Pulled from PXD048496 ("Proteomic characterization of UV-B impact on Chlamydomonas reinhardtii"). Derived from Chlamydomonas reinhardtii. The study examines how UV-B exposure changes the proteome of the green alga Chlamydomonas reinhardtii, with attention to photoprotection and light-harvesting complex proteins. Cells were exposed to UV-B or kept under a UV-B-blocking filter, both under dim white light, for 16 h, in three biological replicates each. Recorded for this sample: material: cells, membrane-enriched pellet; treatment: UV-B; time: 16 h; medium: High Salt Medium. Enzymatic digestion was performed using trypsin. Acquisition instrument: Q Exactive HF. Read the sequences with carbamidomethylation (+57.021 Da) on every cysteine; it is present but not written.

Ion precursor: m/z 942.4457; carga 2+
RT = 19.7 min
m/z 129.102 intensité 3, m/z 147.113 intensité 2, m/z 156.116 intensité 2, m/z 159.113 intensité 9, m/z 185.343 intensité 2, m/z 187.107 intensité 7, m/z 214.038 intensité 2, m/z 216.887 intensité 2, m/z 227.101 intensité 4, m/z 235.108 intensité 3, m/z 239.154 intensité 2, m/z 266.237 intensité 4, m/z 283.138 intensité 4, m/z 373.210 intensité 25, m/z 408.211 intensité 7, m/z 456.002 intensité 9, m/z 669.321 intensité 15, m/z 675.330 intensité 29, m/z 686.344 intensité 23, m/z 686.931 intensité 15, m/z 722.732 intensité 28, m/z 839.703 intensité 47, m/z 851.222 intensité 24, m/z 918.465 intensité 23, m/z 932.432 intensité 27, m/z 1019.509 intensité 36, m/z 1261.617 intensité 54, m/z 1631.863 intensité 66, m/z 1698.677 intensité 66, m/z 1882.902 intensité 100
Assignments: 147.113 y1, 373.210 y3, 675.330 y6, 918.465 y8, 1019.509 y9, 1261.617 y11, 187.107 b2, 129.102 y1-18, 159.113 a2
Likeliest peptide: SVSDFSELTDKNSTPEK
Confidence in the match: 90%
Next best: nothing close
PTMs: none | Bond coverage: 7 of 16 | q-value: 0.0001 | Protein match: Large ribosomal subunit protein uL2c (rpl2, Q8HTL2) | Residues: 17-33 | Species: Chlamydomonas reinhardtii | Order taken from the database: S1-V2, S3-S6, E7-L8, D10-K11, N12-T14, P15-E16